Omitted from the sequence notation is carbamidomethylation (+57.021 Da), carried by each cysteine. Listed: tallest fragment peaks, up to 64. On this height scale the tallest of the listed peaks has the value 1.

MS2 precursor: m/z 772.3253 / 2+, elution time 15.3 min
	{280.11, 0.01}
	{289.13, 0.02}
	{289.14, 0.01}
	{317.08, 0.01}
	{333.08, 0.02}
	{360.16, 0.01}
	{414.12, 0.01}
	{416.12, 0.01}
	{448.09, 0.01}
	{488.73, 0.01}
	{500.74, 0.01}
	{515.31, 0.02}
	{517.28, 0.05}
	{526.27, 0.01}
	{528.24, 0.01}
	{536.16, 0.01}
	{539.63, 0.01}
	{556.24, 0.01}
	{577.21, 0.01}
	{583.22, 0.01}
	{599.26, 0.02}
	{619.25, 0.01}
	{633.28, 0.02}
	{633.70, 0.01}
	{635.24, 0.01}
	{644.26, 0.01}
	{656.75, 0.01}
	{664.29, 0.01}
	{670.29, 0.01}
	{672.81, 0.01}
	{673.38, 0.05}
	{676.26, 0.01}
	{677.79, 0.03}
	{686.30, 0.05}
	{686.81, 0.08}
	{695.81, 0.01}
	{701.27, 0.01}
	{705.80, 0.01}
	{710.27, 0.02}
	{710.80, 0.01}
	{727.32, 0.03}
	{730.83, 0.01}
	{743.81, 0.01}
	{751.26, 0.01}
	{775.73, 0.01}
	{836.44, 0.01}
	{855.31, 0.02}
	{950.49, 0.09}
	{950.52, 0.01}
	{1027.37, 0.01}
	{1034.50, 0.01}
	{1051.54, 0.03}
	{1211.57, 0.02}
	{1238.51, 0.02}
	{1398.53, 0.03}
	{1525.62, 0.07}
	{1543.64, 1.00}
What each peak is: b(3)+ 333.08 | y(4)+ 517.28 | y(8)++ 526.27 | b(10)++ 619.25 | y(5)+ 673.38 | y(10)-NH3++ 677.79 | y(10)++ 686.30 | y(11)++ 743.81 | y(6)+ 836.44 | y(7)+ 950.49 | b(8)+ 1027.37 | y(8)-NH3+ 1034.50 | y(8)+ 1051.54 | y(9)+ 1211.57 | p+ 1543.64
Sequences that fit:
1. GDCCTNYRPLCK: very strong
Modified residues: only the fixed ones; Formula: C61H98N20O21S3; Mass error: -1.1 ppm; Matched intensity: 67%; Bond coverage: 9 of 11; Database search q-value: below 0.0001; Measured neutral mass: 1542.636 Da

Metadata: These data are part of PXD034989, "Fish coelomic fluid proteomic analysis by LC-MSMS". Proteins were subjected to digestion with trypsin. The instrument was timsTOF Pro.